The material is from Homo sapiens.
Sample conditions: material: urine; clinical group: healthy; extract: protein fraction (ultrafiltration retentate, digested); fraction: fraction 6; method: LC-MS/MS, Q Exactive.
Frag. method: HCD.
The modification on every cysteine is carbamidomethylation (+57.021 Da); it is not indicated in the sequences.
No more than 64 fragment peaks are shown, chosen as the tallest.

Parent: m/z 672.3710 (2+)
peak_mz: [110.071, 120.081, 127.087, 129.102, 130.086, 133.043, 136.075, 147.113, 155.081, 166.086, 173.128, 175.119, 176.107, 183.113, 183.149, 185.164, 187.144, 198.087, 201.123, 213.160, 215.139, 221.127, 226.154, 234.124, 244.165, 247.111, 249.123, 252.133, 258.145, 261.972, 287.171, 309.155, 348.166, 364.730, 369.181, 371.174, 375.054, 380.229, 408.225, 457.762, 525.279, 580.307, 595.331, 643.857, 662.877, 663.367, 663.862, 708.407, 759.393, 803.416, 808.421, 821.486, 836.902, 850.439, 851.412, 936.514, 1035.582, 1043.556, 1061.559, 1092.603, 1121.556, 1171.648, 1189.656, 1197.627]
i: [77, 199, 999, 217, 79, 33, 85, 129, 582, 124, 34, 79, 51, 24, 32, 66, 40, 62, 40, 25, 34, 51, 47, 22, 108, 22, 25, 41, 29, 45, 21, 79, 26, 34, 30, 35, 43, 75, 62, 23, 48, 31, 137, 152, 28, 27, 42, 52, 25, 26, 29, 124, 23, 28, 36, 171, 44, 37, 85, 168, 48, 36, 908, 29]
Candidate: GPPGVDLYRLEK - firm
Mods: none
Calculated mass: 1342.7245 Da
Error: +2.2 ppm
Explained intensity: 70%
Backbone bonds with an ion: 8 of 11
Protein: Platelet glycoprotein VI (GP6, Q9HCN6)
Taxon: Homo sapiens
Fragment matches: 127.087 = a2; 129.102 = y1-H2O; 130.086 = y1-NH3; 136.075 = imm(Y); 147.113 = y1; 155.081 = b2; 234.124 = b3-H2O; 252.133 = b3; 258.145 = y2-H2O; 309.155 = b4; 380.229 = a5; 408.225 = b5; 595.331 = y10++; 643.857 = y11++; 663.367 = parent-H2O++; 663.862 = parent-NH3++; 708.407 = y5; 821.486 = y6; 936.514 = y7; 1035.582 = y8; 1092.603 = y9; 1171.648 = y10-H2O; 1189.656 = y10; 1197.627 = b11